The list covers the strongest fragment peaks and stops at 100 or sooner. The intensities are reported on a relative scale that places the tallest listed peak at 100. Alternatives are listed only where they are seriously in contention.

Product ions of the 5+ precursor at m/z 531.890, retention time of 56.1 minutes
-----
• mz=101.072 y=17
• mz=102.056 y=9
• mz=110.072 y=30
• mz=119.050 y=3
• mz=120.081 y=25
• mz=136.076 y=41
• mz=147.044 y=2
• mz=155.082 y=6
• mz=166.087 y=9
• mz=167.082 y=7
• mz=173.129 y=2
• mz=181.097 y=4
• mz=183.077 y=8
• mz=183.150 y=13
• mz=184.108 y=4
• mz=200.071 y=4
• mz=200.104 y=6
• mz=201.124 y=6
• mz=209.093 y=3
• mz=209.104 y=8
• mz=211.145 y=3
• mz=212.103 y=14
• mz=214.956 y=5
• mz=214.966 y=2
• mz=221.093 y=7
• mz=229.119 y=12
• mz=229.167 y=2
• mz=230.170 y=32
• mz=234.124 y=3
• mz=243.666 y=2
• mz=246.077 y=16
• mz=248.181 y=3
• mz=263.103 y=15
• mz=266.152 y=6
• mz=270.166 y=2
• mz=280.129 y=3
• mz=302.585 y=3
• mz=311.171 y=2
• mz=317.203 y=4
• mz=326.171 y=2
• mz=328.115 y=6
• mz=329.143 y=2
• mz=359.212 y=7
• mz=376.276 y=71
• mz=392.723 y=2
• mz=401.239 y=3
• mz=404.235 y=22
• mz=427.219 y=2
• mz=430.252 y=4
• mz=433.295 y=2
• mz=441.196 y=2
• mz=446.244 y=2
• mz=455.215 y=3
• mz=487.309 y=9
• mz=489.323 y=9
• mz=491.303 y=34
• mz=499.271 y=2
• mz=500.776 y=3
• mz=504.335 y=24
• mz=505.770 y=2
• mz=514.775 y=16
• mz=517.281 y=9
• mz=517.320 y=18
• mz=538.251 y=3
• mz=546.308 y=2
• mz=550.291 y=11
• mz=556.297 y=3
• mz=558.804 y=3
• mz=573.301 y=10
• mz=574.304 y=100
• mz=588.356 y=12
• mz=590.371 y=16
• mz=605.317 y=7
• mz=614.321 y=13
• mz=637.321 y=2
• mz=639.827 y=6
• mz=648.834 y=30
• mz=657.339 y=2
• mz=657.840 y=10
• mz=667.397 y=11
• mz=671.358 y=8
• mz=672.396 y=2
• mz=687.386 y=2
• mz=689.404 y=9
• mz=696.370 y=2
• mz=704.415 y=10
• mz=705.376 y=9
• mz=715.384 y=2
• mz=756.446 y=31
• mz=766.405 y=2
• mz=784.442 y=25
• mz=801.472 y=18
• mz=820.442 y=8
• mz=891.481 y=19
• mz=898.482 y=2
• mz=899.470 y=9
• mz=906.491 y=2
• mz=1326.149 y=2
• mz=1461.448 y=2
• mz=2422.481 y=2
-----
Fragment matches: 376.276 is y1 +K[+229.1629]; 491.303 is y2 +D; 590.371 is y3 +V; 704.415 is y4 +N; 801.472 is y5 +P; 401.239 is y5(2+); 317.203 is b1 +[+229.1629]-S; 404.235 is b2 +S; 517.320 is b3 +L; 588.356 is b4 +A; 689.404 is b5 +T; 820.442 is b6 +M; 891.481 is b7 +A; 514.775 is b8(2+) +H; 550.291 is b9(2+) +A; 614.321 is b10(2+) +Q; 657.840 is b11(2+) +S; 687.386 is y4-17; 784.442 is y5-17; 392.723 is y5-17(2+); 556.297 is y8-18(2+); 505.770 is b8-18(2+); 605.317 is b10-18(2+); 648.834 is b11-18(2+); 705.376 is b12-18(2+); 489.323 is a3; 173.129 is int. SL-28; 184.108 is int. PN-28; 200.104 is int. AQ; 201.124 is int. SL; 209.104 is int. AH; 212.103 is int. PN; 229.119 is int. VE; 311.171 is int. PNV; 329.143 is int. EAQ; 101.072 is imm Q; 102.056 is imm E; 110.072 is imm H; 230.170 is cleaved tag
Call: [+229.1629]-SSLATMAHAQSLVEAQPNVDK[+229.1629]
Confidence: high
Chemical formula: C108[13C]8H193N29[15N]2O37S | Intensity explained: 52% | Stretches of unproven order: L12-Q16

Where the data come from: The biological source of the sample is Mus musculus. Sample conditions: material: skeletal muscle. Protease: trypsin. The spectra were recorded on Q Exactive HF.